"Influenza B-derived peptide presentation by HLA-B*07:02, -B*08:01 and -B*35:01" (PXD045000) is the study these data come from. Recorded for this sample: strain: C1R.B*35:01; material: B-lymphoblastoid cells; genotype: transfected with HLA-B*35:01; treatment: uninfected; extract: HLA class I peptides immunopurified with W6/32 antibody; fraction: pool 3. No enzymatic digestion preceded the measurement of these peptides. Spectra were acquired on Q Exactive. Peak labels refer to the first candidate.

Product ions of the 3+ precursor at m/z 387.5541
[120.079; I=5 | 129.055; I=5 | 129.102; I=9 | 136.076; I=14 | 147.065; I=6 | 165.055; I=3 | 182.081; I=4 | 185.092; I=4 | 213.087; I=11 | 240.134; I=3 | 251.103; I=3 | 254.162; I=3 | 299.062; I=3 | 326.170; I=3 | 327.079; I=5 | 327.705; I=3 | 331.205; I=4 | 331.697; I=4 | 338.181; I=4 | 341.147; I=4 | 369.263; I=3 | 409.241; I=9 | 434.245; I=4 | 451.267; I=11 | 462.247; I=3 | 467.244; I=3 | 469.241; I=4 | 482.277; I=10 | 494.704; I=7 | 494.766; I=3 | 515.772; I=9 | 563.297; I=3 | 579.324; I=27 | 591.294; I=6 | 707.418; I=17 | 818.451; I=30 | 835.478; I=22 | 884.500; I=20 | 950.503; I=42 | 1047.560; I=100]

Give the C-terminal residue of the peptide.
Tyrosine, symbol Y.

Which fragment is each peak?
182.081: y1, 338.181: y2, 451.267: y3, 579.324: y4, 707.418: y5, 835.478: y6, 950.503: y7, 1047.560: y8, 326.170: b3, 434.245: y3-NH3, 818.451: y6-NH3, 467.244: y7-NH3 2+, 515.772: y8-NH3 2+, 185.092: internal-PD-CO, 213.087: internal-PD, 341.147: internal-PDQ, 469.241: internal-PDQK, 136.076: imm Y

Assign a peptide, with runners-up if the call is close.
LPDQKQLRY 0.99

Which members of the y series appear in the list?
y1, y2, y3, y4, y5, y6, y7 and y8.